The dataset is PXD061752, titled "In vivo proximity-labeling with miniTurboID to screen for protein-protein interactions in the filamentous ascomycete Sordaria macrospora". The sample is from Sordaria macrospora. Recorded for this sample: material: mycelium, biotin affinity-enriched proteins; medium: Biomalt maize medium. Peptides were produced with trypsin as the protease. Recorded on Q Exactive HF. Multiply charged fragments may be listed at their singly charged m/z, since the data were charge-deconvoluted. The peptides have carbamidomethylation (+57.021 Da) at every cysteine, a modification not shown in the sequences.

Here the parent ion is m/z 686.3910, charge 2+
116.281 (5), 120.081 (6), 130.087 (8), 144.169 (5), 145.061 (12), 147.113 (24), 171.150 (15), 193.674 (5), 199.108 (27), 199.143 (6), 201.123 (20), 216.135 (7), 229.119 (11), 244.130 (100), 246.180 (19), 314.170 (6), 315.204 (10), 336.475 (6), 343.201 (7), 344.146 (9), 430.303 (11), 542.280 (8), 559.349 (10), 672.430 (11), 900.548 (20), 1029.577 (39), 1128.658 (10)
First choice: SGVVEDLIEALVK
Conf.: secure, 99%
Modified residues: none
Calculated mass: 1370.7657 Da
Mass error: +1.3 ppm
Matched intensity: 85%
Taxon: Sordaria macrospora
Precursor neutral mass: 1370.767 Da
Order taken from the database: S1-G2, D6-L7, A10-L11
Assigned peaks:
mz,ion
130.09,y1-NH3+
145.06,b2+
147.11,y1+
171.15,internal VV-CO
199.14,internal VV
201.12,internal VE-CO
216.14,a3+
229.12,internal VE
244.13,b3+
246.18,y2+
314.17,internal IEA
315.20,a4+
343.20,b4+
344.15,internal VED
430.30,y4+
559.35,y5+
672.43,y6+
900.55,y8+
1029.58,y9+
1128.66,y10+